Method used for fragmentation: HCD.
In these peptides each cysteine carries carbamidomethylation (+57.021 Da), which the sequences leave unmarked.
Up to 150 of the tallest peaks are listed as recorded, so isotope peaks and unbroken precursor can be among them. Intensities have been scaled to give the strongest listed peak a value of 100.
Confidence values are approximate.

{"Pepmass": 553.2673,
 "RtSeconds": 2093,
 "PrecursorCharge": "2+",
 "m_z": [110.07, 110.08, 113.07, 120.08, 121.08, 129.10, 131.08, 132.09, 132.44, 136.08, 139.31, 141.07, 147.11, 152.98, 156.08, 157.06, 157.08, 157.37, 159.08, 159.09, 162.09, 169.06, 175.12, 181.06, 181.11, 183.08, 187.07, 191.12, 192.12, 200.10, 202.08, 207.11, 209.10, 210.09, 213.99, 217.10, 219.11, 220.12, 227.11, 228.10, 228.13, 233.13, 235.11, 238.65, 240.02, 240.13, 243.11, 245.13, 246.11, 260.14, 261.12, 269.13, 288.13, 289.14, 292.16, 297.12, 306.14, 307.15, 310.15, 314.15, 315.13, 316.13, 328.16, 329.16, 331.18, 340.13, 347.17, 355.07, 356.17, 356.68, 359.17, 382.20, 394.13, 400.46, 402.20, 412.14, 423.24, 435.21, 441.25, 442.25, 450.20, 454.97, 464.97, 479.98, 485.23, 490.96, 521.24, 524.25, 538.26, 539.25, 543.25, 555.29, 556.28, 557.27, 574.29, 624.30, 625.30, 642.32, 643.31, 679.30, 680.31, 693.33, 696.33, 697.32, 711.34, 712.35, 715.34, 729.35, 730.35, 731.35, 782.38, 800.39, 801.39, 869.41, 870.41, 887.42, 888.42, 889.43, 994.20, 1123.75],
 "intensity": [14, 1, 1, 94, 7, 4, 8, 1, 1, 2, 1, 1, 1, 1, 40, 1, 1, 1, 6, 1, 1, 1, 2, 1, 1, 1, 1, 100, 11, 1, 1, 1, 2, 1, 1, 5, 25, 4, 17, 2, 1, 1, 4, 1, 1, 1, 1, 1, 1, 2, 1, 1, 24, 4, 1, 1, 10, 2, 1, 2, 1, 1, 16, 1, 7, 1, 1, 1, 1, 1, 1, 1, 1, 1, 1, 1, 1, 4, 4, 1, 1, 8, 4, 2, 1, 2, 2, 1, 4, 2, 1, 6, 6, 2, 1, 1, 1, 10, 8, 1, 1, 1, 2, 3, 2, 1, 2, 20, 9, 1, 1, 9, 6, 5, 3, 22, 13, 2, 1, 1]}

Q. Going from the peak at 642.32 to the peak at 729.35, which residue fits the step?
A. It works out to 87.03, which fits serine (S) (residue mass 87.03).

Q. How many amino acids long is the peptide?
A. Peptide length = 11 residues.

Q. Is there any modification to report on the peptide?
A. No, there is none to report.

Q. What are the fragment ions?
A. 191.12 [a(2)], 120.08 [imm(F)], 156.08 [y(1)], 219.11 [b(2)], 288.13 [b(3)-H2O], 887.42 [y(9)], 729.35 [y(7)], 227.11 [y(2)], 328.16 [y(3)], 110.07 [imm(H)], 888.42 [y(9) M+1], 192.12 [a(2) M+1], 642.32 [y(6)], 306.14 [b(3)], 730.35 [y(7) M+1], 800.39 [y(8)], 131.08 [internal SA-CO], 121.08 [imm(F) M+1], 159.08 [internal SA], 801.39 [y(8) M+1], 555.29 [y(5)], 217.10 [internal FS-H2O], 869.41 [y(9)-H2O], 220.12 [b(2) M+1], 289.14 [b(3)-H2O M+1], 441.25 [y(4)], 538.26 [y(5)-NH3], 435.21 [y(9)-H2O 2+], 235.11 [internal FS], 870.41 [y(9)-H2O M+1], 209.10 [y(2)-H2O], 307.15 [b(3) M+1], 889.43 [y(9) M+2], 228.10 [internal SAS-H2O], 711.34 [y(7)-H2O], 782.38 [y(8)-H2O], 624.30 [y(6)-H2O], 359.17 [b(4)-H2O], 442.25 [y(4) M+1], 329.16 [y(3) M+1], 712.35 [y(7)-H2O M+1], 228.13 [internal NL], 207.11 [internal FS-CO], 246.11 [internal SAS], 731.35 [y(7) M+2], 423.24 [y(4)-H2O], 310.15 [y(3)-H2O], 202.08 [internal SN], 157.08 [y(1) M+1], 402.20 [internal SSNL], 141.07 [internal SA-H2O], 132.09 [internal SA-CO M+1]

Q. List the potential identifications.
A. AFSASSNLTAH
Confidence: confident

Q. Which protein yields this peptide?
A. Zinc finger protein 317 (ZNF317, Q96PQ6), residues 454 to 464.

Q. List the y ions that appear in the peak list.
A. y1, y2, y3, y4, y5, y6, y7, y8 and y9.

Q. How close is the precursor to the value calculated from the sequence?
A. The theoretical value, m/z 553.2673, yields a relative error of +0.1 ppm.